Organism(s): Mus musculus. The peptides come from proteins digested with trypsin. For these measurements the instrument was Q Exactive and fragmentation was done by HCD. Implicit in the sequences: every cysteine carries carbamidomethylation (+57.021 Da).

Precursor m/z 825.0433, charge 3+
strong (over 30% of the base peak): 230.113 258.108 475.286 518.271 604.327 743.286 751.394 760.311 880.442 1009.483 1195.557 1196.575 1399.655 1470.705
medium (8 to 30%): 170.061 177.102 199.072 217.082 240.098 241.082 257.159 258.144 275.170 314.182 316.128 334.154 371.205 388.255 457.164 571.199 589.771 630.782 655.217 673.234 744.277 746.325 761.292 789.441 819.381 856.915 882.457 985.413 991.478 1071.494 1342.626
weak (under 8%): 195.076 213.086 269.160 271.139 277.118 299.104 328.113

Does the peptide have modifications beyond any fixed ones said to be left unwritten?
The answer is yes: a diglycine remnant of ubiquitin on K8.

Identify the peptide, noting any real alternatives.
QESEDTAK[GG]AGFWEEFESLQK
Reliability: 0.99
Next best: none

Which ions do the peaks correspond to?
y8 1009.483 | y7 880.442 | y9 1195.557 | y11 1399.655 | y4 475.286 | y6 751.394 | y12 1470.705 | a2 230.113 | b7-H2O 743.286 | y5 604.327 | b2 258.108 | internal-K[GG]AGF 518.271 | internal-K[GG]AG 371.205 | y2 275.170 | internal-ES 217.082 | y2-NH3 258.144 | b5-H2O 571.199 | b2-H2O 240.098 | b2-NH3 241.082 | b6-NH3 673.234 | y10 1342.626 | y13²⁺ 856.915 | internal-AK[GG] 314.182 | b8-H2O 985.413 | internal-WE 316.128 | b11-H2O²⁺ 630.782 | y3 388.255 | internal-FW 334.154 | internal-ES-H2O 199.072 | y2-H2O 257.159 | b7 761.292 | y8-H2O 991.478 | y9-NH3²⁺ 589.771 | b3-NH3 328.113 | internal-EF 277.118

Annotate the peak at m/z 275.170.
m/z 275.170 is labelled y2, which refers to the last 2 residues (QK), charge 1+.

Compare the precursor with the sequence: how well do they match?
The error is 0.0 ppm relative to the theoretical m/z of 825.0433.